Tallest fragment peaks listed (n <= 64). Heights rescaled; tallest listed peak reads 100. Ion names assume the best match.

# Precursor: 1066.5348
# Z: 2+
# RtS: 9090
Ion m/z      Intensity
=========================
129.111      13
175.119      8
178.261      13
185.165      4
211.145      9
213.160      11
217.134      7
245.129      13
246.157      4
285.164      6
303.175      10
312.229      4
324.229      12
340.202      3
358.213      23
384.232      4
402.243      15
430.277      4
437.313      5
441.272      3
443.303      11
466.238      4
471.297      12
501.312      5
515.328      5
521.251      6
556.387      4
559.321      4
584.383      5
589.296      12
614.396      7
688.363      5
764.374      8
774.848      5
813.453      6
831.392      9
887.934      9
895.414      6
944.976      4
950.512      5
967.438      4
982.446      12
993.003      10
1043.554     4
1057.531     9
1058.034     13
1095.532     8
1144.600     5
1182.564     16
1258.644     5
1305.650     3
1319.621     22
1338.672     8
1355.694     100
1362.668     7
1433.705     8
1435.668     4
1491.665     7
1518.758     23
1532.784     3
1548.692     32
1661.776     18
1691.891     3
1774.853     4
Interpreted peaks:
y_1	175.119
internal PL	211.145
a_2	217.134
b_2	245.129
y_2	246.157
internal PLI	324.229
b_3-H2O	340.202
b_3	358.213
internal PLIL	437.313
a_4	443.303
b_4	471.297
y_5	521.251
a_5	556.387
b_5	584.383
y_8	764.374
y_16^2+	774.848
b_8	813.453
y_17^2+	831.392
y_18^2+	887.934
y_9	895.414
b_9	950.512
y_10	982.446
y_20^2+	993.003
p-H2O^2+	1057.531
p-H2O^2+ iso1	1058.034
y_11	1095.532
y_12	1182.564
y_13	1319.621
y_15	1491.665
y_16	1548.692
y_17	1661.776
y_18	1774.853
Rank 1: FPLILGGDHSLSMGSVSGMAR, 99%
Mods: none | Formula: C92H150N26O28S2 | Backbone bonds with an ion: 15 of 20 | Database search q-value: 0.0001 | Measured neutral mass: 2131.055 Da | Order not fixed by the main ion series: G7-D8, G14-V16, S17-M19

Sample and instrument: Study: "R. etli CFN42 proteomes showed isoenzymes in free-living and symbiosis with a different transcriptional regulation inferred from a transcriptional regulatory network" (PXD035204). Source organism: Rhizobium etli CFN 42. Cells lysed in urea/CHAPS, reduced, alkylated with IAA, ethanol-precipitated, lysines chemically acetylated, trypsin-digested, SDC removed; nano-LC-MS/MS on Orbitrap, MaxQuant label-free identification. Sample details: strain: CFN42; material: free-living cells; setting: free-living culture; time: 6 h growth; medium: minimal medium with ammonium chloride and succinate. Digestion was done with trypsin. Acquisition: HCD on LTQ.